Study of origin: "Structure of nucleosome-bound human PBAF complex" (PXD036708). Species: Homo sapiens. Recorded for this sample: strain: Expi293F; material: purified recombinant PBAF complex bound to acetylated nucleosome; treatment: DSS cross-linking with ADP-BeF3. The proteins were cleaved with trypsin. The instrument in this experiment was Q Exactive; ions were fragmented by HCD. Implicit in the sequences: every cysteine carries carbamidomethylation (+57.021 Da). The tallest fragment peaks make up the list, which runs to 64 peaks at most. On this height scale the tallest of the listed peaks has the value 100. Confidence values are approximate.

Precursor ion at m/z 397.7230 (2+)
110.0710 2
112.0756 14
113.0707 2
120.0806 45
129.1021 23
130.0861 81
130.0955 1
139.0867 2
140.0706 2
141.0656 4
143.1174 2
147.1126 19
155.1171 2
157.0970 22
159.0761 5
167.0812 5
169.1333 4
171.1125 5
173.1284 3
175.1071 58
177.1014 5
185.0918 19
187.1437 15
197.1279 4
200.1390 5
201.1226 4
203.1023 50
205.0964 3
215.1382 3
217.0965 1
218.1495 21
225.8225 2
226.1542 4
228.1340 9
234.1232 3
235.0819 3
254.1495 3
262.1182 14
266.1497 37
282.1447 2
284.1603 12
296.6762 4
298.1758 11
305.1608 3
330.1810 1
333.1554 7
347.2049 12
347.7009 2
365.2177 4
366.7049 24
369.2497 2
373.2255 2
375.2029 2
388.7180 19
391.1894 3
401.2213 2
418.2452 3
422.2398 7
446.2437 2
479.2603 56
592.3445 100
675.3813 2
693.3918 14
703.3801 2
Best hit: TTLGGFAK
P(correct): 99%
Formula: C36H59N9O11; Mass error: -2.5 ppm; Share of listed intensity explained: 78%; Bonds covered: 7 of 7; Source protein: AT-rich interactive domain-containing protein 2 (ARID2, Q68CP9); Cleavage: one end was not made by the enzyme
Fragment annotation:
592.3445: y6
130.0861: y1-NH3
175.1071: a2
479.2603: y5
203.1023: b2
120.0806: imm(F)
129.1021: y1-H2O
218.1495: y2
185.0918: b2-H2O
147.1126: y1
388.7180: p-H2O²⁺
187.1437: TL-CO internal
262.1182: GGF internal
693.3918: y7
347.2049: y3-H2O
298.1758: b3-H2O
228.1340: LGG internal
422.2398: y4
333.1554: GGFA internal
171.1125: LG internal
200.1390: y2-H2O
177.1014: GF-CO internal
201.1226: y2-NH3
296.6762: y6²⁺
365.2177: y3
197.1279: TL-H2O internal
205.0964: GF internal
215.1382: TL internal
375.2029: LGGF internal
675.3813: y7-H2O
143.1174: LG-CO internal